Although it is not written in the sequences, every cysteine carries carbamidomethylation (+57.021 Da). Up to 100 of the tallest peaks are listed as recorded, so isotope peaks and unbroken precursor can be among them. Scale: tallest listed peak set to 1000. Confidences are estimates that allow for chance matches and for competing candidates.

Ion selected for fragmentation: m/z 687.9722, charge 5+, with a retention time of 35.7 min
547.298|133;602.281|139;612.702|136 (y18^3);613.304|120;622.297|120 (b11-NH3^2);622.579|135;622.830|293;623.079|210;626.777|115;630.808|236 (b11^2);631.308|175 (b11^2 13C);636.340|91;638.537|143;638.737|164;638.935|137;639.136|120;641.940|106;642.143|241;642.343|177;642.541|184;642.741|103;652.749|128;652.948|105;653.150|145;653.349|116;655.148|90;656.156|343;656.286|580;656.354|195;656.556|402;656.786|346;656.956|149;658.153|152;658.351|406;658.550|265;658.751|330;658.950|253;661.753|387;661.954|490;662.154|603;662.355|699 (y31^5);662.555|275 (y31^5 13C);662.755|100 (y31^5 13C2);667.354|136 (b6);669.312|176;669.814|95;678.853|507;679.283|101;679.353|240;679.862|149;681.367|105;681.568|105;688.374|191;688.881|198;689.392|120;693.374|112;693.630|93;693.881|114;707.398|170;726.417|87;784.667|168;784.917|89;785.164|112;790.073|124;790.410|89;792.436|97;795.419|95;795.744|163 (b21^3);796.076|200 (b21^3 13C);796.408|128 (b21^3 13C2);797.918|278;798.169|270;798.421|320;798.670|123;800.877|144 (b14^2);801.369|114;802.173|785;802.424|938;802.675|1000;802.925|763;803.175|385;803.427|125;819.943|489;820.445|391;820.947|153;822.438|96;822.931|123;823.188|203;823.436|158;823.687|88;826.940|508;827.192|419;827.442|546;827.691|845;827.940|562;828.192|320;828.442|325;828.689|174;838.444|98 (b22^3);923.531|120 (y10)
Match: KGTKHDHEAQQPQDITKEISIKPKNGPGAAVL - 90%
Modified residues: none
Calculated monoisotopic mass: 3434.8270 Da
Explained intensity: 11%
Cleavages seen: 6 of 31
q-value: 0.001
Source protein: Uncharacterized protein (CHLRE_06g264350v5, A8HWZ6)
Position in protein: 188-219
Precursor neutral mass: 3434.825 Da

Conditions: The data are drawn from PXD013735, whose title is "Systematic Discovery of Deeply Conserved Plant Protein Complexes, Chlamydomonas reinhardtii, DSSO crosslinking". The sample derives from Chlamydomonas reinhardtii. The enzyme used for digestion was chymotrypsin. Instrument: Orbitrap Fusion Lumos, CID.